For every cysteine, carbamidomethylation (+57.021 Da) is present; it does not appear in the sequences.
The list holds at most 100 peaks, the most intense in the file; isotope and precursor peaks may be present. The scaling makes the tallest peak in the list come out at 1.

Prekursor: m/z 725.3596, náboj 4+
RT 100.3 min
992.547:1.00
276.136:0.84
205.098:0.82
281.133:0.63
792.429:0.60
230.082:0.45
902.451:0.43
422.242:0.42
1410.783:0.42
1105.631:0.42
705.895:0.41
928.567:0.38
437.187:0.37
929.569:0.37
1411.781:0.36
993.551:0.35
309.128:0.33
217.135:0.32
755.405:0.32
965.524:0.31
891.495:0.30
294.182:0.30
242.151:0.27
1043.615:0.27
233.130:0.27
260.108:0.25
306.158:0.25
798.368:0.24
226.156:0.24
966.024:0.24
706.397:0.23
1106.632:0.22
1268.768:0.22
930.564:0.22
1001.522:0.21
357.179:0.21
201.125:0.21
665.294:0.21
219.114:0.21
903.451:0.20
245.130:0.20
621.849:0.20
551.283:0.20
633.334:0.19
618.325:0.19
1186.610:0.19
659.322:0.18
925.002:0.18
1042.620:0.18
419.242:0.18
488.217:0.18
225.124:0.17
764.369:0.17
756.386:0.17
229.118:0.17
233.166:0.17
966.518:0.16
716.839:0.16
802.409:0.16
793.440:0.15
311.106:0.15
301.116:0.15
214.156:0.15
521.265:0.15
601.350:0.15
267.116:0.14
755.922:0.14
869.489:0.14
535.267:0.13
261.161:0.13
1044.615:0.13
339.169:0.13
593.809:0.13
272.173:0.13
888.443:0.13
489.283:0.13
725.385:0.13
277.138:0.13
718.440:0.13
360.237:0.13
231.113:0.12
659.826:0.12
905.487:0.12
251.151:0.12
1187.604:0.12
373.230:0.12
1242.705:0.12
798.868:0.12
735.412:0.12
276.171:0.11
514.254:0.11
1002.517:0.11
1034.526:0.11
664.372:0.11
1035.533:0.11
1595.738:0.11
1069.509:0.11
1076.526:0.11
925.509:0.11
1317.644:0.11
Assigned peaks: [(360.24, "y3"), (489.28, "y4"), (618.33, "y5"), (902.45, "y7"), (1001.52, "y8"), (1186.61, "y10"), (593.81, "y10++"), (1317.64, "y11"), (659.32, "y11++"), (716.84, "y12++"), (1595.74, "y13"), (798.37, "y13++"), (1069.51, "y18++"), (205.10, "b2"), (276.14, "b3"), (277.14, "b3 13C"), (659.83, "y11++ 13C"), (798.87, "y13++ 13C"), (903.45, "y7 13C"), (1002.52, "y8 13C"), (1187.60, "y10 13C")]
Proposed peptide: GFAIPFKLDNSIYDMGQVFHEEGKR
ID confidence: high, 90%
Runners-up: -
Chemical formula: C132H196N34O38S
Monoisotopic mass: 2897.4170 Da
Precursor error: -2.7 ppm
Intensity explained: 21%
Bonds covered: 12 of 24
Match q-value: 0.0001

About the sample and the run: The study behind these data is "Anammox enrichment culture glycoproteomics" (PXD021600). The study covers Candidatus Kuenenia stuttgartensis and Candidatus Brocadia sapporoensis. The study characterises the surface-layer protein glycosylation of anammox bacteria, mainly Ca. Kuenenia stuttgartiensis, using a new untargeted glycoproteomics approach that bins glycan masses from high-resolution shotgun proteomics data. Enrichment culture biomass and a gel-isolated putative surface-layer protein of Ca. Brocadia sapporoensis were analysed. Recorded for this sample: material: enrichment culture biomass. Digestion protease: trypsin. Peptides were fragmented with HCD and the spectra were recorded on Q Exactive.